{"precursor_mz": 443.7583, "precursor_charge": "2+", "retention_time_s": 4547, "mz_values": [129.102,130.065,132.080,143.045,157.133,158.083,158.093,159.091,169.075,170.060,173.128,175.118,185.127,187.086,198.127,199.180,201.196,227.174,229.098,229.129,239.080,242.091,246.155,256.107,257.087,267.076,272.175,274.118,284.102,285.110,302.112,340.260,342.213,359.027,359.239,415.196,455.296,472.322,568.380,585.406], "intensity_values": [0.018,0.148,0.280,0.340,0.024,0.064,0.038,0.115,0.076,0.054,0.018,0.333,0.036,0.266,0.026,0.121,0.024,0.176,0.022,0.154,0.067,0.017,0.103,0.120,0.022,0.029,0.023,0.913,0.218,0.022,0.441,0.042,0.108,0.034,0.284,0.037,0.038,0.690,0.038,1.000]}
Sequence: DWLLLAR (99%)
Elemental formula: C42H67N11O10
Theoretical neutral mass: 885.5072 Da
Error: -5.8 ppm
Intensity explained: 75%
From protein: Meiosis 1 arrest protein (M1ap, Q9Z0E1)
Position in protein: 361-367
Neutral mass: 885.502 Da
Peak labels:
m/z 175.118: y1
m/z 246.155: y2
m/z 359.239: y3
m/z 472.322: y4
m/z 585.406: y5
m/z 302.112: b2
m/z 415.196: b3
m/z 158.093: y1-NH3
m/z 229.129: y2-NH3
m/z 342.213: y3-NH3
m/z 455.296: y4-NH3
m/z 568.380: y5-NH3
m/z 284.102: b2-H2O
m/z 274.118: a2
m/z 157.133: LA-CO internal
m/z 185.127: LA internal
m/z 199.180: LL-CO internal
m/z 227.174: LL internal
m/z 340.260: LLL internal
m/z 159.091: imm. W

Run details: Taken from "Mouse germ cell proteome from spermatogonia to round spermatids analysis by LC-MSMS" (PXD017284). Taxonomy: Mus musculus. Sample conditions: material: male germ cells; fraction: fraction 4. Proteins were digested with trypsin. MS2 spectra: HCD, acquired on Q Exactive HF.